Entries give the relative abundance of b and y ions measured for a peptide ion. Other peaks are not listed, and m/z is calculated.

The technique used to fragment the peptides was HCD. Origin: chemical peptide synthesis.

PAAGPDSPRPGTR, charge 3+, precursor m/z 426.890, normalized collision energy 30
(169.10, 200) "b2"
(175.12, 78) "y1"
(240.13, 65) "b3"
(297.16, 21) "b4"
(333.19, 9) "y3"
(342.20, 20) "y6++"
(385.72, 477) "y7++"
(425.21, 10) "b9++"
(430.24, 81) "y4"
(443.23, 19) "y8++"
(491.76, 114) "y9++"
(509.24, 20) "b6"
(520.27, 290) "y10++"
(555.79, 1000) "y11++"
(591.30, 982) "y12++"

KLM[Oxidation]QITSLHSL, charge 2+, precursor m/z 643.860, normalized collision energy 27
(110.07, 558) "immonium H"
(132.10, 42) "y1"
(219.13, 96) "y2"
(242.19, 51) "b2"
(356.19, 371) "y3"
(469.28, 40) "y4"
(517.28, 23) "b4"
(523.27, 52) "y9++"
(534.80, 1000) "b9++"
(556.31, 127) "y5"
(578.31, 715) "b10++"
(579.81, 40) "y10++"
(630.36, 97) "b5"
(657.36, 192) "y6"
(731.41, 59) "b6"
(770.44, 79) "y7"
(818.44, 93) "b7"
(898.50, 74) "y8"
(931.53, 736) "b8"
(1045.53, 132) "y9"
(1068.59, 67) "b9"
(1158.62, 84) "y10"

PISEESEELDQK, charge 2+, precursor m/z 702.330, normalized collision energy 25
(147.11, 249) "y1"
(211.14, 584) "b2"
(275.17, 330) "y2"
(298.18, 174) "b3"
(390.20, 150) "y3"
(427.22, 110) "b4"
(556.26, 181) "b5"
(632.33, 68) "y5"
(761.37, 92) "y6"
(772.34, 76) "b7"
(848.40, 264) "y7"
(901.38, 129) "b8"
(977.44, 176) "y8"
(1106.48, 169) "y9"
(1129.49, 192) "b10"
(1193.52, 1000) "y10"
(1306.60, 117) "y11"

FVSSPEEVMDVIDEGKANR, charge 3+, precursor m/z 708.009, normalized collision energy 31
(175.12, 130) "y1"
(247.14, 695) "b2"
(289.16, 84) "y2"
(334.18, 139) "b3"
(360.20, 106) "y3"
(395.20, 41) "y7++"
(488.29, 31) "y4"
(501.27, 24) "y9++"
(545.32, 251) "y5"
(558.79, 31) "y10++"
(624.31, 109) "y11++"
(673.84, 82) "y12++"
(674.36, 424) "y6"
(738.36, 200) "y13++"
(789.38, 486) "y7"
(802.88, 91) "y14++"
(851.41, 1000) "y15++"
(894.93, 173) "y16++"
(902.47, 528) "y8"
(938.44, 484) "y17++"
(1001.54, 239) "y9"
(1116.56, 440) "y10"
(1247.60, 497) "y11"
(1346.67, 182) "y12"
(1475.72, 35) "y13"

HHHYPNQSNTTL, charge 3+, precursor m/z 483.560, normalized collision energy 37
(132.10, 840) "y1"
(233.15, 299) "y2"
(275.13, 1000) "b2"
(393.68, 358) "b6++"
(412.18, 522) "b3"
(457.70, 484) "b7++"
(575.25, 626) "b4"
(786.34, 212) "b6"